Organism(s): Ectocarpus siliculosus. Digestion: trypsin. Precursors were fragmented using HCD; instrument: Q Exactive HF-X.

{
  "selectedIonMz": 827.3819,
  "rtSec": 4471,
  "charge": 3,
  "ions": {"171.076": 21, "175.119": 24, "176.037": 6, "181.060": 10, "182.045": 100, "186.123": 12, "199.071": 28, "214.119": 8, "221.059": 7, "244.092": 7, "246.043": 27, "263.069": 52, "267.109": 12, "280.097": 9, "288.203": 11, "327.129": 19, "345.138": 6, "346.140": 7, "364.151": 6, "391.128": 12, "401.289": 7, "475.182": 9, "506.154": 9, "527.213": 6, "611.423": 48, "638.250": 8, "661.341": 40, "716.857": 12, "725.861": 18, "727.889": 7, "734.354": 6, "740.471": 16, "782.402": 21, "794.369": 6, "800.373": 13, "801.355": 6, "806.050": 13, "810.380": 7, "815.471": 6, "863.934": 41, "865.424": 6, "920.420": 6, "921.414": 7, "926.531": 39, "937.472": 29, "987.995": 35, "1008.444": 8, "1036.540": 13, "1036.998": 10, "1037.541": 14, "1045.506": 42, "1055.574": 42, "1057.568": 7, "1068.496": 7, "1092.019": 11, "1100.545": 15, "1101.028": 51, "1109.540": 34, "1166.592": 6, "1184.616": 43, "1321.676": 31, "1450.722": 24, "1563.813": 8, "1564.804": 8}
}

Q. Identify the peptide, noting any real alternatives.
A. DM(ox)QDTFYIEHEEGEEPLLLR - 99%

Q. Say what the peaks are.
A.
175.12	y1
199.07	b2-CH4SO
244.09	internal QD
263.07	b2
267.11	internal EH
288.20	y2
327.13	b3-CH4SO
345.14	internal QDT
346.14	internal DTF-H2O
364.15	internal DTF
391.13	b3
401.29	y3
506.15	b4
527.21	internal DTFY
611.42	y5
661.34	y11^2
716.86	y12-H2O^2
725.86	y12^2
740.47	y6
782.40	y13^2
806.05	p-CH4SO^3
863.93	y14^2
926.53	y8
937.47	y15^2
988.00	y16^2
1037.00	y17-NH3^2
1045.51	y17^2
1055.57	y9
1101.03	y18-NH3^2
1109.54	y18^2
1184.62	y10
1321.68	y11
1450.72	y12
1563.81	y13
1564.80	y13 iso1

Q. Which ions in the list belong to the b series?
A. b2, b3 and b4.

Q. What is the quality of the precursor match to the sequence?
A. Error in ppm: +1.0 (calculated m/z 827.3811).

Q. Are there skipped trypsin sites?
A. There are none.

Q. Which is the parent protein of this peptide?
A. Phenylalanine--tRNA ligase alpha subunit (Esi_0177_0023, D7FN85), residues 249 to 268.